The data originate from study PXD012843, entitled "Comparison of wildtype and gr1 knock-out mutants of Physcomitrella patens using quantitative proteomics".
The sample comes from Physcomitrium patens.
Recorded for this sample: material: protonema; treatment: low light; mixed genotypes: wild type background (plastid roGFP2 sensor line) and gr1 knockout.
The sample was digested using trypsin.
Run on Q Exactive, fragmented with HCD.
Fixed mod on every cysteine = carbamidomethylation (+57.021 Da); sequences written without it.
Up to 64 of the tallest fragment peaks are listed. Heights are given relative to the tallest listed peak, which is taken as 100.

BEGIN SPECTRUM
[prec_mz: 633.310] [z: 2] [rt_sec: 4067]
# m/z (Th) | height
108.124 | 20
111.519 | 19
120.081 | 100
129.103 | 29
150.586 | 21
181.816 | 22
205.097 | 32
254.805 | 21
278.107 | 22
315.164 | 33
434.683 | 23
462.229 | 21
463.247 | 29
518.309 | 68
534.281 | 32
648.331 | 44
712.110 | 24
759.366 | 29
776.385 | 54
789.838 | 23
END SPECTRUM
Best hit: FGDGLQNAGSTAK, 90%
Modified residues: none | Elemental formula: C53H84N16O20 | Theoretical neutral mass: 1264.6048 Da | Cleavages seen: 5 of 12 | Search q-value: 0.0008 | Source protein: Uncharacterized protein (LOC112272658, A0A2K1IX92) | Taxon: Physcomitrium patens | Measured neutral mass: 1264.605 Da | Stretches of unproven order: F1-G2, D3-L5, G9-K13
Fragment annotation:
| m/z | ion |
|---|---|
| 463.247 | y5 |
| 534.281 | y6 |
| 648.331 | y7 |
| 776.385 | y8 |
| 205.097 | b2 |
| 129.103 | y1-18 |
| 759.366 | y8-17 |
| 120.081 | imm(F) |